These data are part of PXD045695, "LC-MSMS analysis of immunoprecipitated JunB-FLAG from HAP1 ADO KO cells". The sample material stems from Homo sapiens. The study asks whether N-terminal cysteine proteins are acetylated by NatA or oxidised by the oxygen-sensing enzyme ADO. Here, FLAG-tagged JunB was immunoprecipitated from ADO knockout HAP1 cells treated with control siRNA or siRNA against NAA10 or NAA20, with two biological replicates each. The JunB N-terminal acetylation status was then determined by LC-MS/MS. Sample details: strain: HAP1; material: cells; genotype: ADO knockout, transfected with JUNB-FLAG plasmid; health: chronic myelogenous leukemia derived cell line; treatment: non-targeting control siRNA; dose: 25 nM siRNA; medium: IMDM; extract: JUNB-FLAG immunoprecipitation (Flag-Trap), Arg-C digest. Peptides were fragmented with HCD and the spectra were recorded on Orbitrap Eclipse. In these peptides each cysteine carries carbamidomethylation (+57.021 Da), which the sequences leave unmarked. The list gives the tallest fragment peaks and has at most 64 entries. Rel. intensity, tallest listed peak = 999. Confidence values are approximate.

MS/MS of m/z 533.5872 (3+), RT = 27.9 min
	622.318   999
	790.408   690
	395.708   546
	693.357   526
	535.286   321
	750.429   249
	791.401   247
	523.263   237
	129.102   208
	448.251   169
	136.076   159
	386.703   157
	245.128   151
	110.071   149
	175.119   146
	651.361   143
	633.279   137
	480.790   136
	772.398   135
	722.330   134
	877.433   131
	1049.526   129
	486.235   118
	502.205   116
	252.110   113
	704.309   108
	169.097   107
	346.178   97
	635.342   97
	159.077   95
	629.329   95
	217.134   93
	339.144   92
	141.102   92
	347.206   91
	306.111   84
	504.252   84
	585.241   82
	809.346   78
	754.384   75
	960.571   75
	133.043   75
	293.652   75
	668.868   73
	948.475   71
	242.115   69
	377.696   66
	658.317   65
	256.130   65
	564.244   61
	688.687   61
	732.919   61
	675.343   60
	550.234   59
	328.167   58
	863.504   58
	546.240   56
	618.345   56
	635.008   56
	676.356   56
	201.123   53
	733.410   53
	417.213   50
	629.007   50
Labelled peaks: y(1) 175.119, y(3) 347.206, y(4) 448.251, y(5) 535.286, y(6) 622.318, y(7) 693.357, y(8) 790.408, y(8)(2+) 395.708, y(9) 877.433, y(10) 948.475, y(11) 1049.526, b(2) 159.077, b(3) 306.111, b(5) 550.234, b(7) 722.330, b(8) 809.346, y(7)-18 675.343, y(8)-18 772.398, y(8)-18(2+) 386.703, b(3)-64 242.115, b(5)-64 486.235, b(6)-18 633.279, b(7)-64 658.317, b(7)-18 704.309, int PA-28 141.102, int PA 169.097, int PF-28 217.134, int PF 245.128, int ASP 256.130, int PFT-18 328.167, int PFT 346.178, int PFTA 417.213
Matches:
- SAM(ox)PFTASPASSTTAR: confident
Modifications: oxidation on M3
Formula: C66H107N19O25S
Mass error: -0.5 ppm
Intensity explained: 64%
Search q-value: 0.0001
From protein: PDZ and LIM domain protein 1 (PDLIM1, O00151)
Protein's organism: Homo sapiens